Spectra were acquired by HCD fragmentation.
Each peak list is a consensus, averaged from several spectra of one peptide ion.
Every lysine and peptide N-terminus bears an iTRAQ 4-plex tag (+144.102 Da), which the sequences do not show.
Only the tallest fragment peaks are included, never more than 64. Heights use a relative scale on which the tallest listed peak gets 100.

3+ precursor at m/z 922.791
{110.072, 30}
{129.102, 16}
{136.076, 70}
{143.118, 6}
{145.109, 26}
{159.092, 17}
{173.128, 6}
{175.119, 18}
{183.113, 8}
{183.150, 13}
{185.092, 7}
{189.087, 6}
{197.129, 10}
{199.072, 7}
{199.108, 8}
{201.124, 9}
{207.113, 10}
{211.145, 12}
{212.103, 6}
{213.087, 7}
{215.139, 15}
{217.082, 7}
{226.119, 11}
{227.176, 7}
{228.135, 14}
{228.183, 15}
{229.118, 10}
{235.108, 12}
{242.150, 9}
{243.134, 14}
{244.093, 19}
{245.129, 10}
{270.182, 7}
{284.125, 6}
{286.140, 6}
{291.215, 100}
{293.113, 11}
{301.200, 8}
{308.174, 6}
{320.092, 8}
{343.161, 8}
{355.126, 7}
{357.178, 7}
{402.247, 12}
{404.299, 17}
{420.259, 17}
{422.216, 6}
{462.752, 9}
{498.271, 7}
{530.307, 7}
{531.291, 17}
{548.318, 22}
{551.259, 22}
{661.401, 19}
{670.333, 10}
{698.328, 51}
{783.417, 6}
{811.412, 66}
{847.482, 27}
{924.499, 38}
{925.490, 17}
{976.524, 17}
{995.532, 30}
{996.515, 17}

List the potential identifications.
1) YNEFLLAYEAGDM[Oxidation]LEWIQEK (prob. 0.99)

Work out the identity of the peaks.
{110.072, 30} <unknown>
{129.102, 16} <unknown>
{136.076, 70} <immonium Y>
{143.118, 6} <unknown>
{145.109, 26} <whole tag>
{159.092, 17} <immonium W>
{173.128, 6} <unknown>
{175.119, 18} <unknown>
{183.113, 8} <unknown>
{183.150, 13} <unknown>
{185.092, 7} <unknown>
{189.087, 6} <unknown>
{197.129, 10} <unknown>
{199.072, 7} <unknown>
{199.108, 8} <unknown>
{201.124, 9} <unknown>
{207.113, 10} <AY-CO internal>
{211.145, 12} <unknown>
{212.103, 6} <unknown>
{213.087, 7} <unknown>
{215.139, 15} <LE-CO internal>
{217.082, 7} <unknown>
{226.119, 11} <unknown>
{227.176, 7} <LL internal>
{228.135, 14} <unknown>
{228.183, 15} <unknown>
{229.118, 10} <unknown>
{235.108, 12} <AY internal>
{242.150, 9} <IQ internal>
{243.134, 14} <LE internal>
{244.093, 19} <NE internal>
{245.129, 10} <unknown>
{270.182, 7} <unknown>
{284.125, 6} <unknown>
{286.140, 6} <unknown>
{291.215, 100} <y1>
{293.113, 11} <YE internal>
{301.200, 8} <unknown>
{308.174, 6} <b1>
{320.092, 8} <GDM[Oxidation] internal>
{343.161, 8} <unknown>
{355.126, 7} <unknown>
{357.178, 7} <unknown>
{402.247, 12} <y2-H2O>
{404.299, 17} <unknown>
{420.259, 17} <y2>
{422.216, 6} <b2>
{462.752, 9} <unknown>
{498.271, 7} <unknown>
{530.307, 7} <y3-H2O>
{531.291, 17} <y3-NH3>
{548.318, 22} <y3>
{551.259, 22} <b3>
{661.401, 19} <y4>
{670.333, 10} <a4>
{698.328, 51} <b4>
{783.417, 6} <a5>
{811.412, 66} <b5>
{847.482, 27} <y5>
{924.499, 38} <b6>
{925.490, 17} <b6 iso1>
{976.524, 17} <y6>
{995.532, 30} <b7>
{996.515, 17} <unknown>

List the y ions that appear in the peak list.
y1, y2, y3, y4, y5 and y6.

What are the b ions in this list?
b1, b2, b3, b4, b5, b6 and b7.

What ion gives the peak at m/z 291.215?
The peak at m/z 291.215 is the ion y1, which here means the last residue (K), charge 1+.